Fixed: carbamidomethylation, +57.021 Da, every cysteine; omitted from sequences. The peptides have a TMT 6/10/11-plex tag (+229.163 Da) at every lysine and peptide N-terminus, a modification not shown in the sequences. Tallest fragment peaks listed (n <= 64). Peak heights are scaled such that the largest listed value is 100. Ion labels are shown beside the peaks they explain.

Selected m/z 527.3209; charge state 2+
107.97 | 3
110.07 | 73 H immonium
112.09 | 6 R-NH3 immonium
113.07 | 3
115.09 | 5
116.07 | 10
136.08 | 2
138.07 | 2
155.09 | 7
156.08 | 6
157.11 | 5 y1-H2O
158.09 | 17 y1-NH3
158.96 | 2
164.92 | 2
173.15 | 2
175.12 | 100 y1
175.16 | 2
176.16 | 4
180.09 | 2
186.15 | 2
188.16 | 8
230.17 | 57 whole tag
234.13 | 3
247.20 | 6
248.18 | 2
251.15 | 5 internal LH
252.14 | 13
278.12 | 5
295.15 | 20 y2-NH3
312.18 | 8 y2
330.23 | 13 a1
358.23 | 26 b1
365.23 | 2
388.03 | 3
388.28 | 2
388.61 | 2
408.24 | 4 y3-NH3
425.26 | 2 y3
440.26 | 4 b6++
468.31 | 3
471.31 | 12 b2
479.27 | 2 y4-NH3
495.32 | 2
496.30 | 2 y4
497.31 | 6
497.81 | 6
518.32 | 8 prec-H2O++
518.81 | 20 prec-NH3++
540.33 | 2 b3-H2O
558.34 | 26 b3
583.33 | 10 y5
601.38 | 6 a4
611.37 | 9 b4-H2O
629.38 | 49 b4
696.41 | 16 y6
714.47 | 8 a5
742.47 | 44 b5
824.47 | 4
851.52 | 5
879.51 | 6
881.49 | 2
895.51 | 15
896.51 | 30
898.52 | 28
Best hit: QLSALHR - secure
Matched intensity: 73%; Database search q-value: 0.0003; Protein match: Large ribosomal subunit protein eL15 (Rpl15, Q9CZM2); Residues: 32-38; Observed mass: 1052.627 Da; Order taken from the database: none

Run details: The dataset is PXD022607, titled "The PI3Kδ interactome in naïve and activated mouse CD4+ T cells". Sample organism: Mus musculus. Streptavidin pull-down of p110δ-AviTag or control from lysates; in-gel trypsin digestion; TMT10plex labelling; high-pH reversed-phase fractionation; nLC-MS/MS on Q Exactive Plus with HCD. Sample details: material: CD4+ T cell blasts; extract: streptavidin affinity purification; mixed: p110δ-AviTag vs control pull-down, unstimulated vs TCR-stimulated. Proteolytic enzyme: trypsin. MS/MS on Q Exactive Plus, fragmentation by HCD.